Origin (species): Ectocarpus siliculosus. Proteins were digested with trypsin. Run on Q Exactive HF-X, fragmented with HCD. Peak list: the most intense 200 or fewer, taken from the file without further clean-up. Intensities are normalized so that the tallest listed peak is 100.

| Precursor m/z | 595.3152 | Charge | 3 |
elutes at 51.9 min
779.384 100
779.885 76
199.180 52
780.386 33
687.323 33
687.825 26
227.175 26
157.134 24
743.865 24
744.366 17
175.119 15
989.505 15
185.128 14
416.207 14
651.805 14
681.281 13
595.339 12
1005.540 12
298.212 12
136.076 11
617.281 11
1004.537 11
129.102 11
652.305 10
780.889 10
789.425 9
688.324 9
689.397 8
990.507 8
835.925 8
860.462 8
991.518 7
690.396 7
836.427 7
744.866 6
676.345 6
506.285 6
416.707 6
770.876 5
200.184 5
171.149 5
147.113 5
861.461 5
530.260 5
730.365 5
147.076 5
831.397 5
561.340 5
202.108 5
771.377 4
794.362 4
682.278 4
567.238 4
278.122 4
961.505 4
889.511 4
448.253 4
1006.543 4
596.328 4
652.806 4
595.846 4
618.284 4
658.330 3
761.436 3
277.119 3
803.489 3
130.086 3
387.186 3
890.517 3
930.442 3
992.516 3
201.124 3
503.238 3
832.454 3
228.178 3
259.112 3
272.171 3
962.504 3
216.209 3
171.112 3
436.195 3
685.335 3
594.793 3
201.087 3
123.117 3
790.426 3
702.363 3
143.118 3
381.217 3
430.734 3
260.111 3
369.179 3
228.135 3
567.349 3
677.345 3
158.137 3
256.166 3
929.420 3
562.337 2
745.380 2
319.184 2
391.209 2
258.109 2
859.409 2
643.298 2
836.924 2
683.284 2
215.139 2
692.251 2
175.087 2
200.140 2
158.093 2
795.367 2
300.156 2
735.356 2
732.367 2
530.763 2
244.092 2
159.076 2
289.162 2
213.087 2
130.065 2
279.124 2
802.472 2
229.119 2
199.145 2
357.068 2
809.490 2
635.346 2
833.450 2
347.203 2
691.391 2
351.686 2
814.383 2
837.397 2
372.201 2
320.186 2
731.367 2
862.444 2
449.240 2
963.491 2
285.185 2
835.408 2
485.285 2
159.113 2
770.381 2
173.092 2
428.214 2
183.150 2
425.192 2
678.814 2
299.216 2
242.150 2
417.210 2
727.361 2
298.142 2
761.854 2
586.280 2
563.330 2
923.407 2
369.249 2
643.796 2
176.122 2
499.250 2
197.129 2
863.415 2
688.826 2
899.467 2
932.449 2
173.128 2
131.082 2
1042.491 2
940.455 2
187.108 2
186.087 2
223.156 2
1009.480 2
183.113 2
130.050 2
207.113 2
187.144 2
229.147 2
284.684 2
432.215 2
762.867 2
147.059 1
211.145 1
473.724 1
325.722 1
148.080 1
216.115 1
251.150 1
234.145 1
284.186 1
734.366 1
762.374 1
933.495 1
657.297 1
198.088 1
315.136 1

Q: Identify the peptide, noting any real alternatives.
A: LIALANELDEGGRQER (confident)

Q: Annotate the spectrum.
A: 779.384 = y14++ | 779.885 = y14++ M+1 | 199.180 = a2+ | 780.386 = y14++ M+2 | 687.323 = y12++ | 687.825 = y12++ M+1 | 227.175 = b2+ | 157.134 = int. IA-CO | 743.865 = y13++ | 744.366 = y13++ M+1 | 175.119 = y1+ | 185.128 = int. IA | 416.207 = y7++ | 651.805 = y11++ | 298.212 = b3+ | 652.305 = y11++ M+1 | 780.889 = y14++ M+3 | 688.324 = y12++ M+2 | 835.925 = y15++ | 836.427 = y15++ M+1 | 744.866 = y13++ M+2 | 416.707 = y7++ M+1 | 770.876 = y14-NH3++ | 200.184 = a2+ M+1 | 530.260 = y9++ | 771.377 = y14-NH3++ M+1 | 652.806 = y11++ M+2 | 201.124 = int. LD-CO | 228.178 = b2+ M+1 | 685.335 = y6-NH3+ | 702.363 = y6+ | 158.137 = int. IA-CO M+1 | 256.166 = int. ALA | 258.109 = int. QE | 836.924 = y15++ M+2 | 158.093 = y1-NH3+ | 735.356 = y13-NH3++ | 530.763 = y9++ M+1 | 244.092 = int. NE | 229.119 = int. LD | 351.686 = y6++ | 814.383 = y7-NH3+ | 770.381 = y14-H2O++ | 428.214 = int. LANE | 678.814 = y12-NH3++ | 299.216 = b3+ M+1 | 417.210 = y7++ M+2 | 369.249 = int. IALA | 176.122 = y1+ M+1 | 688.826 = y12++ M+3 | 1042.491 = y9-NH3+ | 186.087 = int. AN | 432.215 = y3+ | 473.724 = y8++

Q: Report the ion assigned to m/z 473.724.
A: The ion at m/z 473.724 is y8++, corresponding to the last 8 residues (DEGGRQER), charge 2+.

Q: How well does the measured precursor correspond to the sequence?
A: The calculated m/z comes out at 595.3148, for an error of +0.8 ppm.

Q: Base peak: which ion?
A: Ion: y14++. m/z: 779.384. Corresponds to the last 14 residues (ALANELDEGGRQER), charge 2+.